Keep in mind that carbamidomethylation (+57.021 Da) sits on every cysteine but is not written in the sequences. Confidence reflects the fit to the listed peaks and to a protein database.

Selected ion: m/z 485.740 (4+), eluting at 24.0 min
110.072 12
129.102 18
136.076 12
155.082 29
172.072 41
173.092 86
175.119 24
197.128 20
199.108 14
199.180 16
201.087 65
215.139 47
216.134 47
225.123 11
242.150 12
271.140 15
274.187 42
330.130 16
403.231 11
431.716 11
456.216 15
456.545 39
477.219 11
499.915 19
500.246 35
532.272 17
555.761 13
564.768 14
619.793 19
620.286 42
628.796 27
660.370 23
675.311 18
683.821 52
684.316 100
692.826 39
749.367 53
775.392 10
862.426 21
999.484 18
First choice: AEEIIQQEHSDKEEVR (99%)
Backbone bonds with an ion: 14 of 15; Protein: Interferon-induced protein with tetratricopeptide repeats 5 (IFIT5, Q13325); Precursor neutral mass: 1938.931 Da; Residues the ladder does not order: A1-E2
Fragment matches: 110.072 = imm. H, 173.092 = a2+, 175.119 = y1+, 201.087 = b2+, 242.150 = int(IQ), 274.187 = y2+, 330.130 = b3+, 403.231 = y3+, 431.716 = y7++, 499.915 = y12+++, 500.246 = y8++, 532.272 = y4+, 555.761 = y9-H2O++, 564.768 = y9++, 619.793 = y10-H2O++, 620.286 = y10-NH3++, 628.796 = y10++, 660.370 = y5+, 683.821 = y11-H2O++, 684.316 = y11-NH3++, 692.826 = y11++, 749.367 = y12++, 775.392 = y6+, 862.426 = y7+, 999.484 = y8+

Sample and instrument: Biological source: Homo sapiens. Fragmentation was carried out by HCD.